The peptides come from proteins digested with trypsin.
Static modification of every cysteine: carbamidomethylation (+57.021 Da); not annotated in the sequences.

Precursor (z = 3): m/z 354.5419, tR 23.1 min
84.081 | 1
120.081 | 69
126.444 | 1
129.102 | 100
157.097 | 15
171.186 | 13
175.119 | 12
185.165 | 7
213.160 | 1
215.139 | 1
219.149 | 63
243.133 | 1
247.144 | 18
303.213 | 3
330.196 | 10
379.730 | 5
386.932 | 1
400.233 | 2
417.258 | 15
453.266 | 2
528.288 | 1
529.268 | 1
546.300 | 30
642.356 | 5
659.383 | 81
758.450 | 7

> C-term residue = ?
The residue is arginine (R).

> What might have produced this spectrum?
GVFVLENKR
Confidence in the match: very strong

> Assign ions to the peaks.
129.102,a2
659.383,y5
120.081,immonium F
219.149,int. VF-CO
546.300,y4
247.144,int. VF
417.258,y3
157.097,b2
175.119,y1
330.196,y5^2
758.450,y6
185.165,int. VL-CO
379.730,y6^2
642.356,y5-NH3
303.213,y2
400.233,y3-NH3
453.266,y7^2
528.288,y4-H2O
243.133,int. LE
215.139,int. LE-CO
213.160,int. VL
529.268,y4-NH3
84.081,immonium K-NH3

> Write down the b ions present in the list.
b2.

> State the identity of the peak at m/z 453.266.
The peak at m/z 453.266 belongs to y7^2, i.e. the last 7 residues (FVLENKR), charge 2+.